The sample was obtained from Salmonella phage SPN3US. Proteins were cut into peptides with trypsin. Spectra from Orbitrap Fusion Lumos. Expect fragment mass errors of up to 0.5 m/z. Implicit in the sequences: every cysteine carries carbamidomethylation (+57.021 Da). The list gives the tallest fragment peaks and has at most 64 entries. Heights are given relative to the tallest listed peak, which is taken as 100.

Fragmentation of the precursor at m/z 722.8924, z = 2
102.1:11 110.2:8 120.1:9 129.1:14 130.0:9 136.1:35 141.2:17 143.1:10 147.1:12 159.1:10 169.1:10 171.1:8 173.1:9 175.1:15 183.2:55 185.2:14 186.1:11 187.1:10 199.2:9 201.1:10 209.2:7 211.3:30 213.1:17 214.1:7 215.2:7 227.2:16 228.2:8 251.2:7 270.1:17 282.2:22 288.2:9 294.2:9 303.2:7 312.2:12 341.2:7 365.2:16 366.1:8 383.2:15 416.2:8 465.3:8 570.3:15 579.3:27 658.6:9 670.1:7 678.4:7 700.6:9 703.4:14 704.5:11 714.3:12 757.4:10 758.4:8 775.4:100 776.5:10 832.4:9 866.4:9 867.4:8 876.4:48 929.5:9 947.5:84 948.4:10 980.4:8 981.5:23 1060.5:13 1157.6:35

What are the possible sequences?
1) GTEPIATPVYLQR [99%]

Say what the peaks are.
y1 +R (175.1), y2 +Q (303.2), y3 +L (416.2), y4 +Y (579.3), y5 +V (678.4), y6 +P (775.4), y7 +T (876.4), y8 +A (947.5), y9 +I (1060.5), y10 +P (1157.6), b2 +GT (159.1), b3 +E (288.2), b9 (866.4), y6-H2O (757.4), y8-H2O (929.5), y8-H2O^2+ (465.3), b3-H2O (270.1), imm. Y (136.1), y6 isotope (776.5), y8 isotope (948.4)

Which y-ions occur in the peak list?
y1, y2, y3, y4, y5, y6, y7, y8, y9 and y10.

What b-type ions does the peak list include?
b2, b3 and b9.

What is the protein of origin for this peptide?
Uncharacterized protein (SPN3US_0021, G5DEB4), residues 174 to 186.

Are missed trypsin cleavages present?
The peptide contains none.